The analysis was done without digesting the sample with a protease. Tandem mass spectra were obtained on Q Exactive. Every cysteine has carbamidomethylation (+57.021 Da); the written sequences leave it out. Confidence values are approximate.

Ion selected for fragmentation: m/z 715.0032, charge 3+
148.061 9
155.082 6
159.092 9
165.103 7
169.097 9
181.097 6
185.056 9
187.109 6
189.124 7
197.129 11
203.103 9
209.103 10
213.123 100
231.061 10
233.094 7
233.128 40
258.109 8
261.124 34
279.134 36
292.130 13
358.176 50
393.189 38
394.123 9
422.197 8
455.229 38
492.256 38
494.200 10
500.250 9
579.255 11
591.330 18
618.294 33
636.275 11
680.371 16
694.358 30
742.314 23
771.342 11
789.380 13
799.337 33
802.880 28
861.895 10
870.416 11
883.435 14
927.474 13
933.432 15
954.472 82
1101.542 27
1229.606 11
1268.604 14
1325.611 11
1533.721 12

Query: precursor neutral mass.
Multiplying (m/z − 1.00728) by 3 gives a neutral mass of 2141.988 Da.

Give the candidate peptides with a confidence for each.
YPPPYPPAAFQGPSDHAAYP - near certain, 98%

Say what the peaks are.
279.13 y2, 261.12 b2, 358.18 b3, 455.23 b4, 618.29 b5, 883.44 b8, 954.47 b9, 1101.54 b10, 1229.61 b11, 861.90 b16^2, 742.31 y7-H2O, 933.43 y18-NH3^2, 1268.60 b12-H2O, 233.13 a2, 155.08 internal-GP, 169.10 internal-PA, 209.10 internal-HA, 579.26 internal-PSDHAA